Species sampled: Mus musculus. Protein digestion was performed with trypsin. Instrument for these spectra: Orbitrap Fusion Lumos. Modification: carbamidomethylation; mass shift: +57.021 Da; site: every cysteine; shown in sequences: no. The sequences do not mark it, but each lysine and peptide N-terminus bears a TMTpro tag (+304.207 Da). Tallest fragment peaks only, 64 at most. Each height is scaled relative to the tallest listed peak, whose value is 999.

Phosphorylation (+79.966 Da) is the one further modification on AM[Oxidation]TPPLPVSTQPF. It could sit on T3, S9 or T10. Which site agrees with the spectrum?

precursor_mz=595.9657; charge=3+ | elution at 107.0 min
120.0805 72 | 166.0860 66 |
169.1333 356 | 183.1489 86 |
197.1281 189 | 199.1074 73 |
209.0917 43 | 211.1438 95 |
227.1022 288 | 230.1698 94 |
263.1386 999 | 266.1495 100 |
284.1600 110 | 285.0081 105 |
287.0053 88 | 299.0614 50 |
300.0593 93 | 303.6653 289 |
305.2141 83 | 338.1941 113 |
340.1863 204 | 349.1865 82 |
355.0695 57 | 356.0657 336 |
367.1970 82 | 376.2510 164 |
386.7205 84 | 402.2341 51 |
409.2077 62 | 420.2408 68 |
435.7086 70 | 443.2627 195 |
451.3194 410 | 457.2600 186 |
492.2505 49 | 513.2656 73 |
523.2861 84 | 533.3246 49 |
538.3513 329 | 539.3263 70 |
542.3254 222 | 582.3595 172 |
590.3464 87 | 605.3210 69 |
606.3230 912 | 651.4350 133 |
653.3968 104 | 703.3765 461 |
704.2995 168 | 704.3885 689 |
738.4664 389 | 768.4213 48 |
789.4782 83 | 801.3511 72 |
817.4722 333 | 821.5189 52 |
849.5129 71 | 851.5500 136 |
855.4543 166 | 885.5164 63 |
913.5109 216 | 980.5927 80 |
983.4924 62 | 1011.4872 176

The location is T3: AM[Oxidation]T[Phospho]PPLPVSTQPF. The fragment evidence, b3 at 704.2995, b4 at 801.3511 and b6 at 1011.4872, agrees with T3 but not with S9. Evidence: b3 at 704.2995, b4 at 801.3511 and b6 at 1011.4872. Fits T3. Does not fit T10.

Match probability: 99%
Assigned peaks: 120.08 [imm(F)] | 166.09 [y1] | 263.14 [y2] | 266.15 [internal PVS-H2O] | 284.16 [internal PVS] | 305.21 [whole tag] | 376.25 [b1] | 513.27 [internal PVSTQ] | 523.29 [b2] | 606.32 [b3-H3PO4] | 703.38 [b4-H3PO4] | 704.30 [b3] | 801.35 [b4] | 913.51 [b6-H3PO4] | 983.49 [a6] | 1011.49 [b6]